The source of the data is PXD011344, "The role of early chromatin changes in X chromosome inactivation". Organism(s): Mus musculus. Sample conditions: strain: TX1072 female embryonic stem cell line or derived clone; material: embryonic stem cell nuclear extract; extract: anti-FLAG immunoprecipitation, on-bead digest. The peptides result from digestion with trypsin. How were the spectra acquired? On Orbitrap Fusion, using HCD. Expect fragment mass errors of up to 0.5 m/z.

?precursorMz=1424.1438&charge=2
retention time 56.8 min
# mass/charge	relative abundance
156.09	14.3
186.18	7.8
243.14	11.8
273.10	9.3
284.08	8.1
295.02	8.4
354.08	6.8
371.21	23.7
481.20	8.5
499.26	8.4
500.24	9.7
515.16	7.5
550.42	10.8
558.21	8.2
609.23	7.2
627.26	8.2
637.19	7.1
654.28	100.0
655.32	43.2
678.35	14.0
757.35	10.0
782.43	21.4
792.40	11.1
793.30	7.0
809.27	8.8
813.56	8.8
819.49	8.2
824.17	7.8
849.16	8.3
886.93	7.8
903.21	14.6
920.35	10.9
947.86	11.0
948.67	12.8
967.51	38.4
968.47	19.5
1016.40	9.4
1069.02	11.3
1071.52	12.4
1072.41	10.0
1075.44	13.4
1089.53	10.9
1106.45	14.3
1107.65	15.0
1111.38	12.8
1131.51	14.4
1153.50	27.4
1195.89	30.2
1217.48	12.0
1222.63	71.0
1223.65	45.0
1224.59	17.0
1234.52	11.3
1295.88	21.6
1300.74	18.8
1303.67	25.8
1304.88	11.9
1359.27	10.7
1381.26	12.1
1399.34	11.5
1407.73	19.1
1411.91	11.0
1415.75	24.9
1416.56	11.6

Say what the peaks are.
y_1 = 156.09; y_2 = 284.08; y_3 = 371.21; y_5 = 654.28; y_6 = 782.43; y_8 = 967.51; y_9 = 1153.50; y_10 = 1300.74; y_19^2+ = 1195.89; b_2 = 243.14; b_5 = 515.16; b_6 = 678.35; b_7 = 792.40; b_8 = 920.35; b_9 = 1106.45; b_10 = 1234.52; y_3-NH3 = 354.08; y_5-NH3 = 637.19; b_9-NH3 = 1089.53; b_10-NH3 = 1217.48; y_5 isotope = 655.32; b_7 isotope = 793.30; y_8 isotope = 968.47

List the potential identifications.
  NQSQGYNQWQQGQFWGQKPWSQH: 99%

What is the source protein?
Heterogeneous nuclear ribonucleoprotein U (Hnrnpu, Q8VEK3), residues 772 to 794.

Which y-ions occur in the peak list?
y1, y2, y3, y5, y6, y8, y9, y10 and y19.

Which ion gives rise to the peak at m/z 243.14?
m/z 243.14 is labelled b_2, which refers to the first 2 residues (NQ), charge 1+.

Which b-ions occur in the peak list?
b2, b5, b6, b7, b8, b9 and b10.